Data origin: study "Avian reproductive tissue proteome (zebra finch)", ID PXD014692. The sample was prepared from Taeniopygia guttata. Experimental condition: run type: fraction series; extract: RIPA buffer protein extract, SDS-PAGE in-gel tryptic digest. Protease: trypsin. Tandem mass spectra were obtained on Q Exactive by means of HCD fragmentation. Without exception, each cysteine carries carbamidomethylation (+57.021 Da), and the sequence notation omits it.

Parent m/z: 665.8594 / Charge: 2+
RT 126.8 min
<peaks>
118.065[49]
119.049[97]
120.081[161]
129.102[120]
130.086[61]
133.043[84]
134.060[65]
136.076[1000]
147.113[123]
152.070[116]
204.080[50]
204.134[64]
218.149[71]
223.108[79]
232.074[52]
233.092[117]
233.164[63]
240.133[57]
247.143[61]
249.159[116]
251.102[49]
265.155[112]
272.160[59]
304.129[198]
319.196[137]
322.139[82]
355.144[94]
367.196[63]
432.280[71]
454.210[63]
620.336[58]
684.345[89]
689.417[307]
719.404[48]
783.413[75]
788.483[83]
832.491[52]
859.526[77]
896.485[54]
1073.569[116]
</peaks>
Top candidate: YSALLVGM(ox)IYGK
Conf.: 99%
Mods: oxidation on M8
Molecular formula: C62H99N13O17S
Mass error: +3.0 ppm
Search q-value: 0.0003
Neutral mass: 1329.704 Da
Order taken from the database: Y1-S2, G7-I9
Identified fragments:
- imm. Y, 136.076
- b3-H2O+, 304.129
- y1+, 147.113
- y1-H2O+, 129.102
- b2-H2O+, 233.092
- y6+, 684.345
- b3+, 322.139
- a2+, 223.108
- y7+, 783.413
- y2+, 204.134
- y3+, 367.196
- y1-NH3+, 130.086
- internal-SAL, 272.160
- y6-CH4SO+, 620.336
- y8+, 896.485
- y8-CH4SO+, 832.491
- b2+, 251.102
- y7-CH4SO+, 719.404